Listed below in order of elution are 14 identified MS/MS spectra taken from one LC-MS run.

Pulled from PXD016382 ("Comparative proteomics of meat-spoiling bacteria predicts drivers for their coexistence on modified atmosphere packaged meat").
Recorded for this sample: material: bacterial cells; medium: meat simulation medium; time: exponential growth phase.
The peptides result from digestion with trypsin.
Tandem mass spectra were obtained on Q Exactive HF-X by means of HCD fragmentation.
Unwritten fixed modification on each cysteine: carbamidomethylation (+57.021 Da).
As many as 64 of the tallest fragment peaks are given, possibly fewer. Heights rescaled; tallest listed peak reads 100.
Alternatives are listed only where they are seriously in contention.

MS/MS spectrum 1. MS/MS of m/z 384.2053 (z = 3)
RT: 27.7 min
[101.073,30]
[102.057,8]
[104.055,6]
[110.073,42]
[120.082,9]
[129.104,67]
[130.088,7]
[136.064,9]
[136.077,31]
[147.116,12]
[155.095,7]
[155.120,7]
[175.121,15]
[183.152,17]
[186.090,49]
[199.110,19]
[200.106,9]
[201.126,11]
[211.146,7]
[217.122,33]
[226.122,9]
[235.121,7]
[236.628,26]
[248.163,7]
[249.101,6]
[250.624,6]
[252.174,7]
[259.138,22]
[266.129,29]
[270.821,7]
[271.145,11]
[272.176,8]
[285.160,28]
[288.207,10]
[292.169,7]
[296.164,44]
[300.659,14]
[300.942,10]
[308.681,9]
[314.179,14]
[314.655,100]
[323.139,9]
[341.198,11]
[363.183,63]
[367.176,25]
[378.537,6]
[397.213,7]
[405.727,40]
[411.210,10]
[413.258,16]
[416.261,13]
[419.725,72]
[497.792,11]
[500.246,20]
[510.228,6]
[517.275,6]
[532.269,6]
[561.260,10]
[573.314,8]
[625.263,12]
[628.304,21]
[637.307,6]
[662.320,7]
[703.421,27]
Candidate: KAGGVLDM[+15.9949]DTK
Confidence: good
Other candidates: none close
Identified fragments: {"y1-H2O": 129.104, "y3": 363.183, "b5": 413.258, "b4": 314.179, "y1": 147.116, "y5": 625.263, "y5-CH4SO": 561.260, "y1-NH3": 130.088, "y2": 248.163, "immonium M": 104.055, "y4": 510.228}

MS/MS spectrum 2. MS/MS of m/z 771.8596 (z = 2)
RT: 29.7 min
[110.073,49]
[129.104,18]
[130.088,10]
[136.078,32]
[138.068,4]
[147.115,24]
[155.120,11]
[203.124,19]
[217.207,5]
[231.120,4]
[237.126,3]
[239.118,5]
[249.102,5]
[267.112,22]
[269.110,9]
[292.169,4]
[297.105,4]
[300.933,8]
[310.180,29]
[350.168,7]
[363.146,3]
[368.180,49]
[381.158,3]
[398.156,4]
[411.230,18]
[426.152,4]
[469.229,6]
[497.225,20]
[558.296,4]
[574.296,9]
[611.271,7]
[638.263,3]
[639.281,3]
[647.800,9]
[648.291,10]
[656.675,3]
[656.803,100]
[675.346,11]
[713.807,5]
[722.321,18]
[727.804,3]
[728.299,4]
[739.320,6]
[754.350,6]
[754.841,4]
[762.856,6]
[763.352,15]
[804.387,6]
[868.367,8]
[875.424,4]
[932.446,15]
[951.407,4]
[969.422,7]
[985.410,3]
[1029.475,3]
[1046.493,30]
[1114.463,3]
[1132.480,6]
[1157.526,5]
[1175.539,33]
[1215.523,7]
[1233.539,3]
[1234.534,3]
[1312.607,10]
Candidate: VMHENGAETYTYK
Confidence: firm
Other candidates: none close
Identified fragments: {"y11(2+)": 656.803, "immonium H": 110.073, "b3": 368.180, "y10": 1175.539, "immonium Y": 136.078, "y9": 1046.493, "y2": 310.180, "y1": 147.115, "int HE": 267.112, "b4": 497.225, "a2": 203.124, "y3": 411.230, "y12(2+)": 722.321, "y1-H2O": 129.104, "y8": 932.446, "parent-NH3(2+)": 763.352, "y5": 675.346, "y1-NH3": 130.088, "y11-NH3(2+)": 648.291, "y11": 1312.607, "int MH": 269.110, "y4": 574.296, "y11-H2O(2+)": 647.800, "b8": 868.367, "b3-H2O": 350.168, "b5": 611.271, "b9": 969.422, "b11-H2O": 1215.523, "y6": 804.387, "b10": 1132.480, "parent-H2O(2+)": 762.856, "a4": 469.229, "y10-H2O": 1157.526, "int HE-CO": 239.118, "int HE-H2O": 249.102, "y12-NH3(2+)": 713.807, "y2-H2O": 292.169, "int MHE": 398.156, "b9-H2O": 951.407, "y7": 875.424, "b2": 231.120, "b11+i": 1234.534, "y9-NH3": 1029.475, "b11": 1233.539, "int HEN-H2O": 363.146, "int HEN": 381.158}

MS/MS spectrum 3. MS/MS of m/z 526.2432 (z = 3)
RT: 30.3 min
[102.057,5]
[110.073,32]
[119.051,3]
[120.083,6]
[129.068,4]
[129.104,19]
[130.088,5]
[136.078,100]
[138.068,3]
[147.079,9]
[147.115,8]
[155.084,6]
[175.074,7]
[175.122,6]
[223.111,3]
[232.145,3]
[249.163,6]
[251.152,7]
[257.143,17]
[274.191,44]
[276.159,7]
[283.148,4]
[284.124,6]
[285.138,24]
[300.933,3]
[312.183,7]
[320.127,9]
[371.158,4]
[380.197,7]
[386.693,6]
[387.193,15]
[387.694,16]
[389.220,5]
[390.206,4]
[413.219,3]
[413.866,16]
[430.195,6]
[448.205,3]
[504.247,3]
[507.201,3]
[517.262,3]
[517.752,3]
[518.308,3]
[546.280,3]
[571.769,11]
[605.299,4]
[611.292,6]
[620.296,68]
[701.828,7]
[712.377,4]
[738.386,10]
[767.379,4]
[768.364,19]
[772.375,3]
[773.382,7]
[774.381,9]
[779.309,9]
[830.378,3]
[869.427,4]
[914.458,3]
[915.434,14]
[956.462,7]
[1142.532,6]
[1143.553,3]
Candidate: SSYPGESMGYKNEK
Confidence: firm
Other candidates: none close
Identified fragments: {"immonium Y": 136.078, "y11(2+)": 620.296, "y1-H2O": 129.104, "y11(3+)": 413.866, "y10(2+)": 571.769, "y6": 738.386, "a2": 147.079, "b3-H2O": 320.127, "y1": 147.115, "b2": 175.074, "y8": 956.462, "y12(2+)": 701.828, "y2": 276.159, "y10": 1142.532, "int PG": 155.084, "y11-H2O(2+)": 611.292, "immonium E": 102.057, "y1-NH3": 130.088, "y7": 869.427, "y3": 390.206, "int PGES": 371.158}

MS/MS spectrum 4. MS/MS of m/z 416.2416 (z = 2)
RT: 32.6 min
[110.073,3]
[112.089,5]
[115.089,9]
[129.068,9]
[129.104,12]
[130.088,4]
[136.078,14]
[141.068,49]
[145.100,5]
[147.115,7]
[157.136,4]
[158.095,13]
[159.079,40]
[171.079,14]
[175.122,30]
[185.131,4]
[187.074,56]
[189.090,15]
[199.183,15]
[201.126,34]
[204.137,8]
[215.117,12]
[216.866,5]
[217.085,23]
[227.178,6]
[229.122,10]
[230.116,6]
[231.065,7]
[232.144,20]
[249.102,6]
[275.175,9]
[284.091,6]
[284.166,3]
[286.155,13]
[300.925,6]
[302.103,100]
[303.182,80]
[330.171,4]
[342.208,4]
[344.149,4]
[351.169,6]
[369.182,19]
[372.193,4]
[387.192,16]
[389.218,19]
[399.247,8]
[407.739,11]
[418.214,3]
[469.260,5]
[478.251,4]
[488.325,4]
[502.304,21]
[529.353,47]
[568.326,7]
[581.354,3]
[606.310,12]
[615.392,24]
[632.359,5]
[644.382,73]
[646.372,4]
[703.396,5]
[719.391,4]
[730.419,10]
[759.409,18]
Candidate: TDLINAGK
Confidence: good
Other candidates: none close
Identified fragments: {"y6": 615.392, "b2": 217.085, "y5": 502.304, "y4": 389.218, "a2": 189.090, "y1-H2O": 129.104, "y7": 730.419, "y3": 275.175, "y2": 204.137, "y1": 147.115, "y4-NH3": 372.193, "b3": 330.171, "y1-NH3": 130.088}

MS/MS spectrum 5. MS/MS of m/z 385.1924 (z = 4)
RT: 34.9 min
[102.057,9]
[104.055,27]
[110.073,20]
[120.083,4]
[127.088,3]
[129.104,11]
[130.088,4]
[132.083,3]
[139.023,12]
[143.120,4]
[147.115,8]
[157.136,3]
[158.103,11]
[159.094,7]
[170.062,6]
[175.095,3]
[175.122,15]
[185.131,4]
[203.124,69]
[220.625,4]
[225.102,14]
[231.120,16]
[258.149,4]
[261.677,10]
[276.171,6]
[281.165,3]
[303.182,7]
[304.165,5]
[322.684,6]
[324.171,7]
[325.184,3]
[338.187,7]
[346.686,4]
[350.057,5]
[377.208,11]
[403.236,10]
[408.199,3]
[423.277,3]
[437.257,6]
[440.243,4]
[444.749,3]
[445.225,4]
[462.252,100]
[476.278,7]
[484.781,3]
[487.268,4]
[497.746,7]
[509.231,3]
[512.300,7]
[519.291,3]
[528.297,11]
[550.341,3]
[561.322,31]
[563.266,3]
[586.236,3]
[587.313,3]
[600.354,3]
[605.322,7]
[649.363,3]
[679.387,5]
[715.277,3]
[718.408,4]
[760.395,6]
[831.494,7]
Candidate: LAMPMSEEHSHLR
Confidence: firm
Other candidates: none close
Identified fragments: {"immonium M": 104.055, "immonium H": 110.073, "y1": 175.122, "immonium E": 102.057, "y8(2+)": 497.746, "y4": 512.300, "y6-H2O": 760.395, "b2": 185.131, "y7-H2O(2+)": 445.225, "a2": 157.136, "y5(2+)": 325.184, "y10(3+)": 408.199, "y9(2+)": 563.266, "y5": 649.363}
Likely co-fragmented peptide: VSHLIEVTEK [z=3] - y1 147.115, b3 324.171, y3 377.208, b4 437.257, y4 476.278, b5 550.341, y5 605.322, b6 679.387, y6 718.408, y7 831.494

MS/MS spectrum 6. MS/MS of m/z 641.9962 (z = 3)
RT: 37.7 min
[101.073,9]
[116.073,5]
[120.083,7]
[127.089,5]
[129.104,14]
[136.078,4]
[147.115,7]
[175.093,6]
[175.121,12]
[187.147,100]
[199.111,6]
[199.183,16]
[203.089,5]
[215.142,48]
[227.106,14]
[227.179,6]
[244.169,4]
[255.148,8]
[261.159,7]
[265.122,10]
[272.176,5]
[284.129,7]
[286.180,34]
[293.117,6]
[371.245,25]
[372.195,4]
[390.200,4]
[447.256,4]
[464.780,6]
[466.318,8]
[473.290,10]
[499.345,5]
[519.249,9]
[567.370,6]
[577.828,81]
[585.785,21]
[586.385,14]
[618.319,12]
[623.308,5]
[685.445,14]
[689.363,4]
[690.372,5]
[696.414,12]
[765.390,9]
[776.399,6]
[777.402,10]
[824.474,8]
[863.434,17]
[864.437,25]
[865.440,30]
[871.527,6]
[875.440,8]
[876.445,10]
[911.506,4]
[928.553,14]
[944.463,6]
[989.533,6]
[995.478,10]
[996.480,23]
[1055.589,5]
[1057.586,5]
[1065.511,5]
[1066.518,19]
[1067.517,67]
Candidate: RPVITEQSM[+15.9949]TFVEENK
Confidence: good
Other candidates: none close
Identified fragments: {"y1-H2O": 129.104, "b6": 696.414, "y5": 618.319, "immonium Q": 101.073, "y4": 519.249, "y6": 765.390, "b7": 824.474, "y15-H2O(2+)": 875.440, "b4": 466.318, "y2": 261.159, "y1": 147.115, "immonium F": 120.083, "b5": 567.370, "b8": 911.506, "y3-H2O": 372.195, "y3": 390.200, "b8-H2O(2+)": 447.256}
Likely co-fragmented peptide: GAPEGWVSPVKR [z=2] - y1 175.121, y4 499.345, y6 685.445, y7 871.527, y8 928.553, y9 1057.586

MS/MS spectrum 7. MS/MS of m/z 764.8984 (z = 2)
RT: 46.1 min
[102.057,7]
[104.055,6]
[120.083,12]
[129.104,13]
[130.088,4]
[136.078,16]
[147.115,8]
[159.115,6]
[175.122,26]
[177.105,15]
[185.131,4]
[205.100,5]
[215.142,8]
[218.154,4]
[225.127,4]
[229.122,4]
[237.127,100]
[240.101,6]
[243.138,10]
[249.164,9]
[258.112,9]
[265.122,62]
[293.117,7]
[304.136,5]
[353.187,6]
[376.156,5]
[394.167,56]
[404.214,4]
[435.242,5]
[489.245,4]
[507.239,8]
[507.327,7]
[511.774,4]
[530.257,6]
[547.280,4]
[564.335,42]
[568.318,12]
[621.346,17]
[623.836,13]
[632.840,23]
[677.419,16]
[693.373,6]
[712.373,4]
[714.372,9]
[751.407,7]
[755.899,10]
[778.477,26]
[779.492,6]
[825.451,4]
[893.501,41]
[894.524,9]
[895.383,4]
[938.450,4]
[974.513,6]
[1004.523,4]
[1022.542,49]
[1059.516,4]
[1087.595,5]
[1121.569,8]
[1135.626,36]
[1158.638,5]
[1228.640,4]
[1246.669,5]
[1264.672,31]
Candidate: TYELEDTIGGFKR
Confidence: firm
Other candidates: none close
Identified fragments: {"a2": 237.127, "b2": 265.122, "b3": 394.167, "y9": 1022.542, "y5": 564.335, "y8": 893.501, "y10": 1135.626, "y11": 1264.672, "y1": 175.122, "y11(2+)": 632.840, "y6": 677.419, "immonium Y": 136.078, "int GF-CO": 177.105, "y11-H2O(2+)": 623.836, "immonium F": 120.083, "y10(2+)": 568.318, "parent-H2O(2+)": 755.899, "int EL": 243.138, "y12(2+)": 714.372, "int TI": 215.142, "int YE": 293.117, "immonium E": 102.057, "b3-H2O": 376.156, "int GF": 205.100, "y11-H2O": 1246.669, "y9-H2O": 1004.523, "int EL-H2O": 225.127, "b4-H2O": 489.245, "y9(2+)": 511.774}

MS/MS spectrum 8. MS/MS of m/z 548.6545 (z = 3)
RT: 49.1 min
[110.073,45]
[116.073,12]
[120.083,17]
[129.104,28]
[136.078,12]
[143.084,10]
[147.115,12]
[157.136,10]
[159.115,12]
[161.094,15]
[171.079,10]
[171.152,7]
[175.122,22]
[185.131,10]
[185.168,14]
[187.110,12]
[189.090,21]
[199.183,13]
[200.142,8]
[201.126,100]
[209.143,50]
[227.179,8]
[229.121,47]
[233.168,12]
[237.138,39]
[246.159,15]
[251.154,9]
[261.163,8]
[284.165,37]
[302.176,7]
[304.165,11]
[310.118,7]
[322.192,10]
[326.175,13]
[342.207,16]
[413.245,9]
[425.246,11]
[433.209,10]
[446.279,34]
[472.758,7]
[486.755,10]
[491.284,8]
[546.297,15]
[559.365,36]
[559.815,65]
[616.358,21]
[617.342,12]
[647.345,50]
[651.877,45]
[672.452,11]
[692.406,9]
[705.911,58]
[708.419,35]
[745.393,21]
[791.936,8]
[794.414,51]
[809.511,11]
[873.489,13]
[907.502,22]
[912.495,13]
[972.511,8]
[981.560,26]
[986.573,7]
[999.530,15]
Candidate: DLIALHGDHLITVAR
Confidence: firm
Other candidates: none close
Identified fragments: {"a2": 201.126, "y10(2+)": 559.815, "b2": 229.121, "y12(2+)": 651.877, "immonium H": 110.073, "y5": 559.365, "y13(2+)": 708.419, "y4": 446.279, "y9": 981.560, "y1": 175.122, "y11(2+)": 616.358, "b3": 342.207, "y2": 246.159, "int LI-CO": 199.183, "y6": 672.452, "y7": 809.511, "int IA": 185.131, "int ALH": 322.192, "int IA-CO": 157.136, "b9(2+)": 486.755, "b4": 413.245, "int LH": 251.154, "b9": 972.511, "y9(2+)": 491.284, "int LI": 227.179, "int HGD": 310.118}
Likely co-fragmented peptide: STLFTLEER [z=2] - b2 189.090, b3 302.176, y2 304.165, y3 433.209, y4 546.297, y5 647.345, y6 794.414, y7 907.502

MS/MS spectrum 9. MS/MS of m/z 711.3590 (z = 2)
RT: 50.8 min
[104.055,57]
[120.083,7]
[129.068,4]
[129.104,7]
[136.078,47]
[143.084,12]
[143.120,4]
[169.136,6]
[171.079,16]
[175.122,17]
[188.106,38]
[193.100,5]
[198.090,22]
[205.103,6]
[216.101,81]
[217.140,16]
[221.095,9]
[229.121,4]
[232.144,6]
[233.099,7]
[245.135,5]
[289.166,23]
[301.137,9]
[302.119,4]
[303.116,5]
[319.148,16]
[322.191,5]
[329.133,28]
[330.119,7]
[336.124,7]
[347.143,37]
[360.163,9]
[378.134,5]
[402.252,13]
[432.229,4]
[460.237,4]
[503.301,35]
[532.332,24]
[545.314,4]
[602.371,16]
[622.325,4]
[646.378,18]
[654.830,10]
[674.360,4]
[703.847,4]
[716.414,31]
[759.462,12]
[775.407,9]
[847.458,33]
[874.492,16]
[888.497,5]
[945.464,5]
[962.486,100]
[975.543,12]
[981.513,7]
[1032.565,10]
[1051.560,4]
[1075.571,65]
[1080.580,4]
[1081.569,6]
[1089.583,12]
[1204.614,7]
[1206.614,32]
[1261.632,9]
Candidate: NTMIDMNVTLGGR
Confidence: firm
Other candidates: none close
Identified fragments: {"y9": 962.486, "b2": 216.101, "y10": 1075.571, "immonium M": 104.055, "a2": 188.106, "b3": 347.143, "y5": 503.301, "y8": 847.458, "y11": 1206.614, "y7": 716.414, "b3-H2O": 329.133, "y3": 289.166, "b2-H2O": 198.090, "y1": 175.122, "int MI-CO": 217.140, "y6": 602.371, "a3": 319.148, "y4": 402.252, "int MID": 360.163, "int TM": 233.099, "b3-NH3": 330.119, "y2": 232.144, "int TM-CO": 205.103, "int MI": 245.135, "y9-NH3": 945.464}
Likely co-fragmented peptide: IDRPIEQEVYLTELEQR [z=3] - b2 229.121, y3 432.229, y4 545.314, y5 674.360, y6 775.407, y7 888.497, b8 981.513, y8 1051.560, b9 1080.580

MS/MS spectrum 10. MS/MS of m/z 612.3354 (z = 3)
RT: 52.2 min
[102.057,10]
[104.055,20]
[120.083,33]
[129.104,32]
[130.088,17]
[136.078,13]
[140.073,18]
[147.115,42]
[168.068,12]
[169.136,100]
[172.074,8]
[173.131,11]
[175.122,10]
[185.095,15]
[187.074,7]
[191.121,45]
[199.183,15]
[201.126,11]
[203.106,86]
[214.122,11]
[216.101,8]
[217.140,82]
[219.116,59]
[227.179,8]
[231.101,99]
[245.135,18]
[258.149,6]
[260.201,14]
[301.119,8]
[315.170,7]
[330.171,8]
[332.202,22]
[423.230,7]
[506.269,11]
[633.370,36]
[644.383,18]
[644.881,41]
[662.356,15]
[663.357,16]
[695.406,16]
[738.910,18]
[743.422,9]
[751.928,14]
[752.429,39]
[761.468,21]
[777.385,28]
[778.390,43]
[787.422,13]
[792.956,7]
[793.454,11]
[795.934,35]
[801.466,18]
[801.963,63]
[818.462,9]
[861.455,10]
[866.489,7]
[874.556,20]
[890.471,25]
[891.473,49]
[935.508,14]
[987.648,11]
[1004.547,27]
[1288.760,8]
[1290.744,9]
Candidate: LMNGEDSTIIKPLFEK
Confidence: firm
Other candidates: none close
Identified fragments: {"a2": 217.140, "y1": 147.115, "y5": 633.370, "y14(2+)": 795.934, "immonium F": 120.083, "y1-H2O": 129.104, "y6": 761.468, "immonium M": 104.055, "y7": 874.556, "b2": 245.135, "y13(2+)": 738.910, "y1-NH3": 130.088, "y14-NH3(2+)": 787.422, "y8": 987.648, "immonium E": 102.057, "y15(2+)": 861.455, "y11": 1290.744, "int NGE": 301.119, "y3": 423.230, "y2-H2O": 258.149}

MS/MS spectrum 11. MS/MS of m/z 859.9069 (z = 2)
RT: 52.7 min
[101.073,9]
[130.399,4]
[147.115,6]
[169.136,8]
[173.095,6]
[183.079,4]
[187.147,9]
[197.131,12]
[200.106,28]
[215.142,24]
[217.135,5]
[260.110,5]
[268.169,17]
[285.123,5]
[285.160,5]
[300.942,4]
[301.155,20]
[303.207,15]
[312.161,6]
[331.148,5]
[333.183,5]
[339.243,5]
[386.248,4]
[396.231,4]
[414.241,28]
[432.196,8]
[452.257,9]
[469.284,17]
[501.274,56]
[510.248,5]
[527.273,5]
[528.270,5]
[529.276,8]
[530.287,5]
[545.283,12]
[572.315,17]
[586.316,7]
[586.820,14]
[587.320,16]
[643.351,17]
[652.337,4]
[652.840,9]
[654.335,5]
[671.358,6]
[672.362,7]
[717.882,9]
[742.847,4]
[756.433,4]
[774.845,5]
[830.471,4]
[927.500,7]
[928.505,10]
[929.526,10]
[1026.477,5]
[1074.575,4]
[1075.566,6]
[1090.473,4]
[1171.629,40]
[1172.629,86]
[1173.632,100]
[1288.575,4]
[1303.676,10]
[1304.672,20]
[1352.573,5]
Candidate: LGPVDFAM[+15.9949]YAESM[+15.9949]GAK
Confidence: good
Other candidates: none close
Identified fragments: {"b3": 268.169, "y1": 147.115, "y12": 1352.573, "y14(2+)": 774.845, "y10-CH4SO": 1026.477, "y14-CH4SO(2+)": 742.847, "y10": 1090.473, "y12-CH4SO": 1288.575}

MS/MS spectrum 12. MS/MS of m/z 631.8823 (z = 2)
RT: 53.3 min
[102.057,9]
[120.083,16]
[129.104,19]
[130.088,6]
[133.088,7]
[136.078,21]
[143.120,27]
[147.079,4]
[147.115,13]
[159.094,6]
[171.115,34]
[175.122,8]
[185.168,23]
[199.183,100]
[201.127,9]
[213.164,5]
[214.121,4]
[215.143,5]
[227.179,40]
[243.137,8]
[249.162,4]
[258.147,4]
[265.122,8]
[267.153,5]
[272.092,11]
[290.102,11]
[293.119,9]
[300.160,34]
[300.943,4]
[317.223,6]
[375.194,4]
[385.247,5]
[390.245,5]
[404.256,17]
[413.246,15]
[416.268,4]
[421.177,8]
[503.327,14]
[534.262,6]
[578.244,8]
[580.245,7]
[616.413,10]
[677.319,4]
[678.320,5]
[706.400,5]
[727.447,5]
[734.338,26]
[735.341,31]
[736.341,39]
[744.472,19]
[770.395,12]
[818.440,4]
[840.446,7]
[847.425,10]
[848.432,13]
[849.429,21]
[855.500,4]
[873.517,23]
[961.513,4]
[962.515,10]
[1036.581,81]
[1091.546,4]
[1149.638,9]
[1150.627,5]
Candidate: IIYEQIVSGLK
Confidence: firm
Other candidates: none close
Identified fragments: {"a2": 199.183, "y9": 1036.581, "b2": 227.179, "int GL": 171.115, "int GL-CO": 143.120, "y8": 873.517, "int IV-CO": 185.168, "immonium Y": 136.078, "y1-H2O": 129.104, "y7": 744.472, "y4": 404.256, "y5": 503.327, "y1": 147.115, "y6": 616.413, "immonium E": 102.057, "int YE": 293.119, "int YE-CO": 265.122, "int YEQ": 421.177, "y3": 317.223, "int IYEQ": 534.262, "y1-NH3": 130.088, "int IV": 213.164, "b3": 390.245, "y7-NH3": 727.447, "int SGL": 258.147, "y8-H2O": 855.500}

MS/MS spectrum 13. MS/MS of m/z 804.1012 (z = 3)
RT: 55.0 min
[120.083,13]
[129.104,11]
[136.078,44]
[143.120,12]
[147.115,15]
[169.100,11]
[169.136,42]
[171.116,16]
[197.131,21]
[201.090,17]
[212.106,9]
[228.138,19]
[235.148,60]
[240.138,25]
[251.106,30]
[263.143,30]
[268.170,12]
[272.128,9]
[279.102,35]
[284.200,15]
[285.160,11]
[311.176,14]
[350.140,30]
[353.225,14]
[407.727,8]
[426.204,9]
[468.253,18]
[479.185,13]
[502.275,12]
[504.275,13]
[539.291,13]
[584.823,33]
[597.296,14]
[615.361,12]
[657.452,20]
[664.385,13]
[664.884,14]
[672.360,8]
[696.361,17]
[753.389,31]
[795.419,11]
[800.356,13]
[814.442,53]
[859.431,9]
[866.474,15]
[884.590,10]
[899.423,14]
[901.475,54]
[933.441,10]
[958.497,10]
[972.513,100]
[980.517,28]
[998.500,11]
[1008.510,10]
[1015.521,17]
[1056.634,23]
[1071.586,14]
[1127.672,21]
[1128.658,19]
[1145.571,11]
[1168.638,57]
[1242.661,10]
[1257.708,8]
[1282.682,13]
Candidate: VYPAAIDEVGINPVASPNVDIEK
Confidence: firm
Other candidates: none close
Identified fragments: {"y9": 972.513, "a2": 235.148, "y11": 1168.638, "y8": 901.475, "y7": 814.442, "immonium Y": 136.078, "int PV-CO": 169.136, "y11(2+)": 584.823, "b2": 263.143, "int PAA": 240.138, "int PV": 197.131, "int IN": 228.138, "int PAAID": 468.253, "b10": 1015.521, "int GI": 171.116, "y1": 147.115, "int NPV": 311.176, "int PAAI": 353.225, "y10": 1071.586, "int PAAIDE": 597.296, "y4": 504.275, "y12": 1282.682, "int PNVDI": 539.291, "b6": 615.361, "int GI-CO": 143.120, "b5": 502.275, "int PVA": 268.170, "int GIN": 285.160, "int PA": 169.100, "y1-H2O": 129.104, "b12": 1242.661, "b9": 958.497, "int PNVD": 426.204, "int NP": 212.106, "b8": 859.431, "y7(2+)": 407.727}

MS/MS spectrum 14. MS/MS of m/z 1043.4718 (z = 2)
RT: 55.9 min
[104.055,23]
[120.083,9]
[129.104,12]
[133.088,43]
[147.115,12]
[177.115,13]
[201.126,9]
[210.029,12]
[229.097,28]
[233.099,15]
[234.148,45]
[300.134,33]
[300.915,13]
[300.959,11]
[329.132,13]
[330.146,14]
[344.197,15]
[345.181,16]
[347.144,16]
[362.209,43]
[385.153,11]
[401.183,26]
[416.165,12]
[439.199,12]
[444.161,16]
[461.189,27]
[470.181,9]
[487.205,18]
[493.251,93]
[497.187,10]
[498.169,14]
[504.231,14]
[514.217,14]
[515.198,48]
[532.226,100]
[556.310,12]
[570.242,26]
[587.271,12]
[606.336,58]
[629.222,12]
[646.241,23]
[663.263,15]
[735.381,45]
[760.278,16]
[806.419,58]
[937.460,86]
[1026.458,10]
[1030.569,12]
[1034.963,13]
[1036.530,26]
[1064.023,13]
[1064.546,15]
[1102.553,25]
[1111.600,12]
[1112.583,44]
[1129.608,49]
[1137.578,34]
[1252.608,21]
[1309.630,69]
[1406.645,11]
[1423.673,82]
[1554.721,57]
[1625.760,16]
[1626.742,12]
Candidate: MTNNAMNGDTVMAEIMQSK
Confidence: firm
Other candidates: none close
Identified fragments: {"b5": 532.226, "y4": 493.251, "y8": 937.460, "y13": 1423.673, "y12": 1309.630, "y5": 606.336, "y7": 806.419, "y14": 1554.721, "b5-NH3": 515.198, "y2": 234.148, "y6": 735.381, "y3": 362.209, "y10": 1137.578, "int NNA": 300.134, "int NN": 229.097, "b4": 461.189, "int TNNA": 401.183, "y9": 1036.530, "b6-NH3": 646.241, "immonium M": 104.055, "y11": 1252.608, "y3-NH3": 345.181, "b3": 347.144, "b4-NH3": 444.161, "y15": 1625.760, "b6": 663.263, "b2": 233.099, "y3-H2O": 344.197, "a5": 504.231, "int TNN": 330.146, "b5-H2O": 514.217, "b3-H2O": 329.132, "parent-NH3(2+)": 1034.963, "y1": 147.115, "y1-H2O": 129.104, "y13-NH3": 1406.645, "int TV": 201.126}